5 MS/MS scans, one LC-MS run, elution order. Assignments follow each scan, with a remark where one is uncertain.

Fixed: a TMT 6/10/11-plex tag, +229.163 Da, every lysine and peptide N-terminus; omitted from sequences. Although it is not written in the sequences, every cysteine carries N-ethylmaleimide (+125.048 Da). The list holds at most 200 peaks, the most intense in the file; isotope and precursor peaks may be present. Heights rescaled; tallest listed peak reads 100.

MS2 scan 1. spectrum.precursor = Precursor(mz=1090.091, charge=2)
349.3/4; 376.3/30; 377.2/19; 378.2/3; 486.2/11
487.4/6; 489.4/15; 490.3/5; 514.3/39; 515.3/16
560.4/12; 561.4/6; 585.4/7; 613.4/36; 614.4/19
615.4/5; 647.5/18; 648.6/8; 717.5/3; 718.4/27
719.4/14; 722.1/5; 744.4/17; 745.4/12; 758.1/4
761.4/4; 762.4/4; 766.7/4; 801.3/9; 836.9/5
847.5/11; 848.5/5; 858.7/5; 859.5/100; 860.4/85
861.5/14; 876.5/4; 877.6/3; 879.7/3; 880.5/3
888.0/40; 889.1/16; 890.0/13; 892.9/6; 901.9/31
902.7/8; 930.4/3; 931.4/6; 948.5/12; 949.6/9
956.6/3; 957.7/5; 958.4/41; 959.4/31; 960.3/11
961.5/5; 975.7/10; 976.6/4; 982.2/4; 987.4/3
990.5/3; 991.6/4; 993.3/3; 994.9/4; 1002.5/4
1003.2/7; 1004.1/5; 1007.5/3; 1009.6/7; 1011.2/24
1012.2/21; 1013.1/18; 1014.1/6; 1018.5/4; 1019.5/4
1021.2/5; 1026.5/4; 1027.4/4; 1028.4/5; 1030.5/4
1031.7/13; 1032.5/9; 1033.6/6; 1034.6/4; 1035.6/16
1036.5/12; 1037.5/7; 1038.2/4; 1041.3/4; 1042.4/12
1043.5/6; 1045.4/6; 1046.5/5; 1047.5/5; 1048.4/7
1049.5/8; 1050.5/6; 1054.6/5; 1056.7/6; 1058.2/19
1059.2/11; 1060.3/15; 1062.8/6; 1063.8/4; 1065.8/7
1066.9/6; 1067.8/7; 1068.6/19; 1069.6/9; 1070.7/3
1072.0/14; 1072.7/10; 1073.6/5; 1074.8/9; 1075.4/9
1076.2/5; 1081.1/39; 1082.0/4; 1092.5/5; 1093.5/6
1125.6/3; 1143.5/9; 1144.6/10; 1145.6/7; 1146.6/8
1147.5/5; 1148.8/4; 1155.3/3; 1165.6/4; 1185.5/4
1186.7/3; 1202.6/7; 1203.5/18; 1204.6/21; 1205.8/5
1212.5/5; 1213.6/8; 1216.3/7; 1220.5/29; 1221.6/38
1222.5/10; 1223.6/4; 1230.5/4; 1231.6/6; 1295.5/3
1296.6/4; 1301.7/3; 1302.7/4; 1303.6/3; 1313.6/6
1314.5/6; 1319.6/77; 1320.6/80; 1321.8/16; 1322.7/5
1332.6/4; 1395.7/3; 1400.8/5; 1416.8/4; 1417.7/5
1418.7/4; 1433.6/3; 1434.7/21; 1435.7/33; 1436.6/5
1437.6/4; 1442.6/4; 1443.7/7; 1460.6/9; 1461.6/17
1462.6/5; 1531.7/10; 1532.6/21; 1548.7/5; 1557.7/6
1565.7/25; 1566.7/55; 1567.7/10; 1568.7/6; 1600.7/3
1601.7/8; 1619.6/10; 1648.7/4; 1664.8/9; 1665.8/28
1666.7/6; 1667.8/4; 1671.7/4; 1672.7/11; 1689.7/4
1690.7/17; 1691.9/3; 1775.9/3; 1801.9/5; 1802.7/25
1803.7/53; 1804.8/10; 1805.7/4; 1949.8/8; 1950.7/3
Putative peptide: FHVMDVQGSTEASAIK at M+1
Reliability: very strong
Close rivals: none in contention
Peak assignments: 349.3 is a1; 376.3 is y1; 486.2 is a2; 489.4 is y2; 490.3 is y2 iso1; 514.3 is b2; 515.3 is b2 iso1; 560.4 is y3; 585.4 is a3; 613.4 is b3; 614.4 is b3 iso1; 647.5 is y4; 648.6 is y4 iso1; 718.4 is y5; 719.4 is y5 iso1; 744.4 is b4; 847.5 is y6; 848.5 is y6 iso1; 859.5 is b5; 901.9 is y15++ or b15++; 948.5 is y7; 949.6 is y7 iso1; 958.4 is b6; 959.4 is b6 iso1; 1018.5 is y8-NH3; 1035.6 is y8; 1036.5 is y8 iso1; 1068.6 is b7-H2O; 1092.5 is y9; 1143.5 is b8; 1203.5 is y10-NH3; 1212.5 is b9-H2O; 1213.6 is b9-NH3; 1220.5 is y10; 1230.5 is b9; 1301.7 is y11-H2O; 1302.7 is y11-NH3; 1313.6 is b10-H2O; 1319.6 is y11; 1320.6 is y11 iso1; 1417.7 is y12-NH3; 1418.7 is y12-NH3 iso1; 1434.7 is y12; 1442.6 is b11-H2O; 1443.7 is b11-NH3; 1460.6 is b11; 1531.7 is b12; 1548.7 is y13-NH3; 1565.7 is y13; 1600.7 is b13-H2O; 1601.7 is b13-NH3; 1664.8 is y14; 1671.7 is b14-H2O; 1672.7 is b14-NH3; 1689.7 is b14; 1801.9 is y15; 1802.7 is b15

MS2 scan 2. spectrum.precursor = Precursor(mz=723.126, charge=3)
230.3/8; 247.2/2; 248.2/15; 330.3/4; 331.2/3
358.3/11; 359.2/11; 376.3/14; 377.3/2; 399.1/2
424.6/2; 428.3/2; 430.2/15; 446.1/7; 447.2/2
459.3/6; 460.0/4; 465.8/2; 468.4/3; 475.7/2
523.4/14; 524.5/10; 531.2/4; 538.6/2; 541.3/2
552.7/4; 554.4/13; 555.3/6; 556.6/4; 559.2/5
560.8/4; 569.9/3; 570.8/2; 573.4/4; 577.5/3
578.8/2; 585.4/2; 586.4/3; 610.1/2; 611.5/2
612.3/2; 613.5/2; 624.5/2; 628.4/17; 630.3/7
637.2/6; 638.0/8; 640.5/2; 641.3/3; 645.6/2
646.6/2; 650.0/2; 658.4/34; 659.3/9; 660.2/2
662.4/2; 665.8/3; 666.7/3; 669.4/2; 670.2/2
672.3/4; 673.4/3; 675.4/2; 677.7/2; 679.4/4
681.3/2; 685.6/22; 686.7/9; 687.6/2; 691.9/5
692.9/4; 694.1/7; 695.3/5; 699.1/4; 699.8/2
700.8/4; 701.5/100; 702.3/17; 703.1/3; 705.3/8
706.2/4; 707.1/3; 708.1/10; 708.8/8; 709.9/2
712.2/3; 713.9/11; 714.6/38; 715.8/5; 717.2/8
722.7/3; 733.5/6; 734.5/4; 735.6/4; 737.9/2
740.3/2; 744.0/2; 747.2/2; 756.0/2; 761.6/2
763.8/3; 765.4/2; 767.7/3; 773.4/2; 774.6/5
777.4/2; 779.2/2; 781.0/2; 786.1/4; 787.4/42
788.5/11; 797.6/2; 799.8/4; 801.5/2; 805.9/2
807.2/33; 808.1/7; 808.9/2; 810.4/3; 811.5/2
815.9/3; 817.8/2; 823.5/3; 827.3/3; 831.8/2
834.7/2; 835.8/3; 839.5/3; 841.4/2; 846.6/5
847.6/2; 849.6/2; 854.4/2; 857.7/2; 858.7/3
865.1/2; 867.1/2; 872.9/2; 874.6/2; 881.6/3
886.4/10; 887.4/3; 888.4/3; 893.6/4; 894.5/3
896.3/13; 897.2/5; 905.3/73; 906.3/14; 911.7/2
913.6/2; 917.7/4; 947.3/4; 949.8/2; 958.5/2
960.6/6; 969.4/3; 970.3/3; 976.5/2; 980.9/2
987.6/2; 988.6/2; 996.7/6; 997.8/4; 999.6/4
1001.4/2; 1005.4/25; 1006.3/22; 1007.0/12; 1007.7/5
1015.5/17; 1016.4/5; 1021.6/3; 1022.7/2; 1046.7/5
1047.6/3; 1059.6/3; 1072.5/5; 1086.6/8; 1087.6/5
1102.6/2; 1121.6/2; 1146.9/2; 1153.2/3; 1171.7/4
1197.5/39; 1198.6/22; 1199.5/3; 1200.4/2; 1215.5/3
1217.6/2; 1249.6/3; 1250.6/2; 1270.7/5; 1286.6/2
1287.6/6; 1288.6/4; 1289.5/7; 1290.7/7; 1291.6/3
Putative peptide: QPVPLEQVEALKK at M+1
Reliability: very strong
Close rivals: none in contention
Peak assignments: 358.3 is b1; 359.2 is y1-NH3; 376.3 is y1; 377.3 is y1 iso1; 554.4 is b3; 555.3 is b3 iso1; 628.4 is y7-H2O++; 701.5 is y8++; 733.5 is y2; 807.2 is y10++; 846.6 is y3; 847.6 is y3 iso1; 893.6 is b6; 896.3 is b12++ or y12-H2O++; 905.3 is y12++; 917.7 is y4; 1021.6 is b7; 1046.7 is y5; 1047.6 is y5 iso1

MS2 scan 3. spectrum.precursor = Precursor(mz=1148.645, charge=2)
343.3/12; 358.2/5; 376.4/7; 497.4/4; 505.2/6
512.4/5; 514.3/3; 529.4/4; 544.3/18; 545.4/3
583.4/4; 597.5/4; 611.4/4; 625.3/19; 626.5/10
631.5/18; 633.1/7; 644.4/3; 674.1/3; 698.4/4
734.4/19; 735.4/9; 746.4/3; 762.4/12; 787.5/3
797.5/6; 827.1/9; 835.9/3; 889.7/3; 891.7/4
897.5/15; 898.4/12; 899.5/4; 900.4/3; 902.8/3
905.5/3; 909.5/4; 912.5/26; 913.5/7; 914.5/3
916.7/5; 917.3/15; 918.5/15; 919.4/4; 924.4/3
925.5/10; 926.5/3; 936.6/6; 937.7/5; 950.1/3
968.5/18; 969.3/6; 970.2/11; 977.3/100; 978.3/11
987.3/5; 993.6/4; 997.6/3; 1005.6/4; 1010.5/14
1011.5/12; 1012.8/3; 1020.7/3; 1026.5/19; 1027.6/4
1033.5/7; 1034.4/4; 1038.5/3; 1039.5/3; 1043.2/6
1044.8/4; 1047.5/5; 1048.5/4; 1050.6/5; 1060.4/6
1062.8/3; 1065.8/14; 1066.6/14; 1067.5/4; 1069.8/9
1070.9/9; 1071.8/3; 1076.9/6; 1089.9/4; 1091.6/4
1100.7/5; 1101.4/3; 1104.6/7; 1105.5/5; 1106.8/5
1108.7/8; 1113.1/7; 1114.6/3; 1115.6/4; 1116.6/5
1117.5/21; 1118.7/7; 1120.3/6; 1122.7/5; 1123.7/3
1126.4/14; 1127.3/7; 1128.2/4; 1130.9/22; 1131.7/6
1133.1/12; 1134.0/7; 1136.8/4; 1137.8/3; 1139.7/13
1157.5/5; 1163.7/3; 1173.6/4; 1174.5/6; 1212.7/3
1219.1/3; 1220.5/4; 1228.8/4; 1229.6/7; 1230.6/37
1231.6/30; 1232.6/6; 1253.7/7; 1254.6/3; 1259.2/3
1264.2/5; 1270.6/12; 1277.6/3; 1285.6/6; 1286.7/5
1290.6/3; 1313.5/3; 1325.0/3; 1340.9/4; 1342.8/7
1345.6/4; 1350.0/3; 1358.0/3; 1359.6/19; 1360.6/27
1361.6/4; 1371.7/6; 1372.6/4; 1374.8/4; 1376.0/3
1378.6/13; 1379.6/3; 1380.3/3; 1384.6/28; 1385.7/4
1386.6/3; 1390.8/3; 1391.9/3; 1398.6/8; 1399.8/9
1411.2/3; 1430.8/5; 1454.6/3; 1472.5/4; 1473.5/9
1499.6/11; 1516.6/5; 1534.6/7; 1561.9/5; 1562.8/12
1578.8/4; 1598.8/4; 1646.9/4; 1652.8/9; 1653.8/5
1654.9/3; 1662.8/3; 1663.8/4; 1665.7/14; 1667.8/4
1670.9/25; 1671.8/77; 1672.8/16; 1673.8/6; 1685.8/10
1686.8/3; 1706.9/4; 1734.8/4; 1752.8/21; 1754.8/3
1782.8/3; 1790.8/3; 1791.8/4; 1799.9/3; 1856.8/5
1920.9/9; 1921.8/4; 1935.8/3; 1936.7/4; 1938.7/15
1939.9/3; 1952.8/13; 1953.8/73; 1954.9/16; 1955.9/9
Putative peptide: LPGQPTIEGYLYTQEK at M+1
Reliability: strong
Close rivals: LPGQPTIEGYLYTQ[Deamidated]EK, very weak
Peak assignments under the best match: 343.3 is b1; 376.4 is y1; 497.4 is b3; 505.2 is y2; 597.5 is a4; 625.3 is b4; 626.5 is b4 iso1; 734.4 is y4; 735.4 is y4 iso1; 827.1 is y12-H2O++; 897.5 is y5; 936.6 is b7; 937.7 is b7 iso1; 977.3 is y15++; 1010.5 is y6; 1047.5 is b8-H2O; 1104.6 is b9-H2O; 1122.7 is b9; 1123.7 is b9 iso1; 1173.6 is y7; 1212.7 is y8-H2O; 1230.6 is y8; 1231.6 is y8 iso1; 1285.6 is b10; 1286.7 is b10 iso1; 1359.6 is y9; 1561.9 is b12; 1652.8 is y12-H2O; 1662.8 is b13; 1670.9 is y12; 1790.8 is b14; 1952.8 is y15

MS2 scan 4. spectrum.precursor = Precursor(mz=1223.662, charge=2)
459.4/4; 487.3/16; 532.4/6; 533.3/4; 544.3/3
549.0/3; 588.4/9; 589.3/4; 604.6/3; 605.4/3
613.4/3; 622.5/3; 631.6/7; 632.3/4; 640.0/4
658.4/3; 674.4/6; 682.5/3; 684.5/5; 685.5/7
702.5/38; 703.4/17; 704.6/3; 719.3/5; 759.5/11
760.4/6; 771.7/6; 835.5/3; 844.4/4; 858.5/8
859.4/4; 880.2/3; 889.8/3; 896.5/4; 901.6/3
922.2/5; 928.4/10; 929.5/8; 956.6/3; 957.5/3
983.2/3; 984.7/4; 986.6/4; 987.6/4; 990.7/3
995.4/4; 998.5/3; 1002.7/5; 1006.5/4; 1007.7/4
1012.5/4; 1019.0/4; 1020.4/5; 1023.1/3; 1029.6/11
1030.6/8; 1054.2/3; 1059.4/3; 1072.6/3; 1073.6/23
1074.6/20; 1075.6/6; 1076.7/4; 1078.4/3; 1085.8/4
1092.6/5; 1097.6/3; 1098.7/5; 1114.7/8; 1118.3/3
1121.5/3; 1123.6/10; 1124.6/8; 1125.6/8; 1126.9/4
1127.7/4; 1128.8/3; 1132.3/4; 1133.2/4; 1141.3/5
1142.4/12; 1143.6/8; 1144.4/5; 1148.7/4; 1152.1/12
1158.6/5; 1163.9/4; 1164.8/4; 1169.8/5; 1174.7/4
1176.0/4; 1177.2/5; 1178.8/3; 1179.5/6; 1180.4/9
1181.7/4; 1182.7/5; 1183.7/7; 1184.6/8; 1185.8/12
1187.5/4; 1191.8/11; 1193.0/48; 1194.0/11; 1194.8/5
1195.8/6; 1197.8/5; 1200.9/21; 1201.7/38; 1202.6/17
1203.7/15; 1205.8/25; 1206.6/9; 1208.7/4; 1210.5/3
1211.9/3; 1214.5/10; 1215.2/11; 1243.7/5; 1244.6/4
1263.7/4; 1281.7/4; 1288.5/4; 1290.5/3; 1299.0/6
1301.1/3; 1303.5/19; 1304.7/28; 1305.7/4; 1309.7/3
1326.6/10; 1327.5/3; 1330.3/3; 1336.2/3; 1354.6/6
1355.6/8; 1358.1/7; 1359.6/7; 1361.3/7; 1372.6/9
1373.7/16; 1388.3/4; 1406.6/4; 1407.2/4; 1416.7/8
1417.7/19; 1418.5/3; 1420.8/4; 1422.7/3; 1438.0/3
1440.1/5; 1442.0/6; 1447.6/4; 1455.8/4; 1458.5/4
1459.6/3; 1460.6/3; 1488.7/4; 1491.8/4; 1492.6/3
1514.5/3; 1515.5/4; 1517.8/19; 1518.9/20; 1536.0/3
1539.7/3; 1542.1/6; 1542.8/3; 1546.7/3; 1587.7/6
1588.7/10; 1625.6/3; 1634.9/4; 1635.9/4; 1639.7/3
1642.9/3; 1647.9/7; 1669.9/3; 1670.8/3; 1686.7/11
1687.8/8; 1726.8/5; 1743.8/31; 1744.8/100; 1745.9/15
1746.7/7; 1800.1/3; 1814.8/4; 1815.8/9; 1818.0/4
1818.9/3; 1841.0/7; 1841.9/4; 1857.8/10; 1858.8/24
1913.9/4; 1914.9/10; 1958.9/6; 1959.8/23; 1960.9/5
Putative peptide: AWTNPETLTESQVQVFLPR at M+1
Reliability: strong
Close rivals: none in contention
Peak assignments: 487.3 is b2; 588.4 is b3; 589.3 is b3 iso1; 674.4 is a4; 702.5 is b4; 703.4 is b4 iso1; 759.5 is y6; 760.4 is y6 iso1; 858.5 is y7; 859.4 is y7 iso1; 928.4 is b6; 986.6 is y8; 1012.5 is b7-NH3; 1029.6 is b7; 1030.6 is b7 iso1; 1073.6 is y9; 1074.6 is y9 iso1; 1114.7 is a8; 1142.4 is b8; 1143.6 is b8 iso1; 1184.6 is y10-H2O; 1202.6 is y10; 1203.7 is y10 iso1; 1243.7 is b9; 1244.6 is b9 iso1; 1303.5 is y11; 1354.6 is b10-H2O; 1355.6 is b10-NH3; 1372.6 is b10; 1416.7 is y12; 1517.8 is y13; 1518.9 is y13 iso1; 1587.7 is b12; 1726.8 is y15-NH3; 1743.8 is y15; 1814.8 is b14; 1913.9 is b15; 1958.9 is y17

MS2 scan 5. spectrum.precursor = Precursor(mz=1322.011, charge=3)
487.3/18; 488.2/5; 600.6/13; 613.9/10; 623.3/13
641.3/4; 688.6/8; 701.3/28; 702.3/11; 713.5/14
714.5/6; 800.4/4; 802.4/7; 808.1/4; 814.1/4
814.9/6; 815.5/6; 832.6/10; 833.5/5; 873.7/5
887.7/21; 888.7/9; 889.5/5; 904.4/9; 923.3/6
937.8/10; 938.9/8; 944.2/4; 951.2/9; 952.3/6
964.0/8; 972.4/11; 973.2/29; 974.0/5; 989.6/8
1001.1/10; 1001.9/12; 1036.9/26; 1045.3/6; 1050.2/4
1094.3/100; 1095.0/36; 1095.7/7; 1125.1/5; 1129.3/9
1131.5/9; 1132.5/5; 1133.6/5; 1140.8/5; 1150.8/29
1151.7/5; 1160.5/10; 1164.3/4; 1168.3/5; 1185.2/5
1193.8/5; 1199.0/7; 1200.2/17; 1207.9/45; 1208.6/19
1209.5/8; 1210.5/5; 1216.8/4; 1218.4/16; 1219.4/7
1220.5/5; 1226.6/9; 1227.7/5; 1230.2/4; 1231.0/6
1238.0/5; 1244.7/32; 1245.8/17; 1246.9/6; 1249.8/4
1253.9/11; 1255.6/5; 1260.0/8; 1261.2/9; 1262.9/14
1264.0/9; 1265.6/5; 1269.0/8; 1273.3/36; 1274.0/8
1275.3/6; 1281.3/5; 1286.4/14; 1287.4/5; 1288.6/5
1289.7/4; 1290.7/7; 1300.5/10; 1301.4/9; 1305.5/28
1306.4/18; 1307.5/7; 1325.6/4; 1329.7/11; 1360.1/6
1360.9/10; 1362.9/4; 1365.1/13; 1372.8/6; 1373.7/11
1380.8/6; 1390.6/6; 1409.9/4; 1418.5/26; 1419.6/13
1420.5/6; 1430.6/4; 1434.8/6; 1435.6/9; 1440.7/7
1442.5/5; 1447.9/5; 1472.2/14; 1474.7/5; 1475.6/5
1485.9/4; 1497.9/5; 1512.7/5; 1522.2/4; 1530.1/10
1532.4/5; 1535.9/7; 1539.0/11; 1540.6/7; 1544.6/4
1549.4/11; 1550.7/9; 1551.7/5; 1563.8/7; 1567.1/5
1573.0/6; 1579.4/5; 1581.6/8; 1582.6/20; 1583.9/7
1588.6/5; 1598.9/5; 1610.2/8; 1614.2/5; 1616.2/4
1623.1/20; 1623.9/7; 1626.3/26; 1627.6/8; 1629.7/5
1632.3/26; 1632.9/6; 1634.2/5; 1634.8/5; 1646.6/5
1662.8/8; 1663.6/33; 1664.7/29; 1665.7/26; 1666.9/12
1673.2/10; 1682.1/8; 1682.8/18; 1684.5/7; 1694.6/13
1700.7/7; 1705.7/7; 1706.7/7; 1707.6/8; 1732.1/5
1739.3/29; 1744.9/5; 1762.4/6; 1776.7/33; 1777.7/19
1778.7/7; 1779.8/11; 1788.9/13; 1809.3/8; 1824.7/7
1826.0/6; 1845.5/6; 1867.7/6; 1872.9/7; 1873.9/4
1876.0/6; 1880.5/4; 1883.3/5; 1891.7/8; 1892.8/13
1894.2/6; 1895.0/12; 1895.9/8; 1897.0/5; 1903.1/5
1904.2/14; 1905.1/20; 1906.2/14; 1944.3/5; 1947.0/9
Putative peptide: SAVLISSKPGCFVAGADIN[Deamidated]MLSSCTTPQEATR
Reliability: weak
Close rivals: none in contention
Peak assignments: 487.3 is b3; 488.2 is b3 iso1; 701.3 is y6; 702.3 is y6 iso1; 713.5 is b5; 714.5 is b5 iso1; 800.4 is b6; 802.4 is y7; 887.7 is b12++ or b7; 1001.1 is b15++; 1036.9 is b16++; 1094.3 is b17++; 1131.5 is y9; 1132.5 is y9 iso1; 1150.8 is b18++; 1207.9 is b19++; 1218.4 is y10; 1219.4 is y10 iso1; 1244.7 is b8; 1245.8 is b8 iso1; 1273.3 is b20++; 1305.5 is y11; 1306.4 is y11 iso1; 1360.9 is y24++; 1373.7 is b22++; 1418.5 is y12; 1419.6 is y12 iso1; 1582.6 is y26++; 1626.3 is y27++; 1632.3 is b26++; 1682.8 is y28++; 1739.3 is y29++; 1788.9 is y30++; 1809.3 is b29++; 1872.9 is b13; 1873.9 is b13 iso1; 1892.8 is y16

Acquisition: Biological source: Mus musculus. The protease used was trypsin. Fragmentation: CID; instrument: LTQ Orbitrap Velos. Fragment m/z values are accurate only to about 0.5.